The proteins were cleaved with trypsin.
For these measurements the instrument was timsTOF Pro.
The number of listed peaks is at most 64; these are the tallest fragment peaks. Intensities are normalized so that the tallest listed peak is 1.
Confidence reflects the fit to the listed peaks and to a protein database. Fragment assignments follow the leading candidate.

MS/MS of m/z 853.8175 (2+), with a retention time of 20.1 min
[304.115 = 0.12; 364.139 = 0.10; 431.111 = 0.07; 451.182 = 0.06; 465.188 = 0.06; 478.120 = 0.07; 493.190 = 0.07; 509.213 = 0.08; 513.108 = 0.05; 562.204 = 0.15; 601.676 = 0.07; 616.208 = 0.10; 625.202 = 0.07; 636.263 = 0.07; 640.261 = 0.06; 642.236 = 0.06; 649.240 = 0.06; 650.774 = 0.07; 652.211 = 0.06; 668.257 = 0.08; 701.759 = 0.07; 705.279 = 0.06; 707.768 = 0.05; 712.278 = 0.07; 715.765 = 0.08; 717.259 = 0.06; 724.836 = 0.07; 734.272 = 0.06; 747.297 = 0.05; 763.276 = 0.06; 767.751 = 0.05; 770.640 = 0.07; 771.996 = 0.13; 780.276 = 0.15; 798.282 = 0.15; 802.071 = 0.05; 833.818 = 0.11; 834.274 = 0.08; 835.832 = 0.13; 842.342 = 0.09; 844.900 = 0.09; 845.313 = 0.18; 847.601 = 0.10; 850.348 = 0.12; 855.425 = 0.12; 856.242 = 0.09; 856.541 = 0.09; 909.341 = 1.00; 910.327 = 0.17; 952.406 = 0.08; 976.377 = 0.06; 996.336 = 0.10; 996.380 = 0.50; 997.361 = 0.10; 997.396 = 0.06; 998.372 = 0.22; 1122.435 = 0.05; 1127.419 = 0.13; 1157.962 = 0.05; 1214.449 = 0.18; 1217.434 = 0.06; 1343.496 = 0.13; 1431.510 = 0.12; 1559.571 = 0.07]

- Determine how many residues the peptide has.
  Residues: 15.

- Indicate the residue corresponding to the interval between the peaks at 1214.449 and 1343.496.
  The spacing comes out at 129.047. That corresponds to glutamate (E), residue mass 129.043.

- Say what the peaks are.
  509.21 [y4], 909.34 [y8], 996.38 [y9], 1127.42 [y10], 1214.45 [y11], 1343.50 [y12], 715.77 [y13++], 1559.57 [y14], 493.19 [b4], 798.28 [b7], 562.20 [b5-H2O], 780.28 [b7-H2O], 845.31 [prec-NH3++]

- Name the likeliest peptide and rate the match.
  {"FESESMSPGDMC[+57.0215]SSR": 0.99}

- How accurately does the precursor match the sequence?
  The computed m/z is 853.8264; the error is therefore -10.4 ppm.

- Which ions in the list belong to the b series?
  b4 and b7.